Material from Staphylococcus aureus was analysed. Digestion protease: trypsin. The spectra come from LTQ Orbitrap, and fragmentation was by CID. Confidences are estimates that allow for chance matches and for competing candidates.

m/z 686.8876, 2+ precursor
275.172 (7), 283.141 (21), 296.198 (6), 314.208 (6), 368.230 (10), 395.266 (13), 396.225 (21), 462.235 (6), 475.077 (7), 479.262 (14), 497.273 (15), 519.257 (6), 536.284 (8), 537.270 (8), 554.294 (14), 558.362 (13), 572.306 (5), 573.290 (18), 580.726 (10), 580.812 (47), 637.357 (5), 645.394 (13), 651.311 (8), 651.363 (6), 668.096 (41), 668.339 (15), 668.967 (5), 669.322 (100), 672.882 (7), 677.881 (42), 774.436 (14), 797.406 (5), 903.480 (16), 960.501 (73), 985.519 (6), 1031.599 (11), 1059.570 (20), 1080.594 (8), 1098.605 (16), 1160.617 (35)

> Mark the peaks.
y3 275.17, y6 558.36, y7 645.39, y8 774.44, y9 903.48, y10 960.50, y11 1059.57, y12 1160.62, y12^2+ 580.81, y13^2+ 637.36, b3 314.21, b10 985.52, b11 1098.61, b3-18 296.20, b4-18 395.27, b8-18 797.41, b11-18 1080.59, prec-18^2+ 677.88

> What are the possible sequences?
#1 VITVGEESGLIGAK, confident, 99%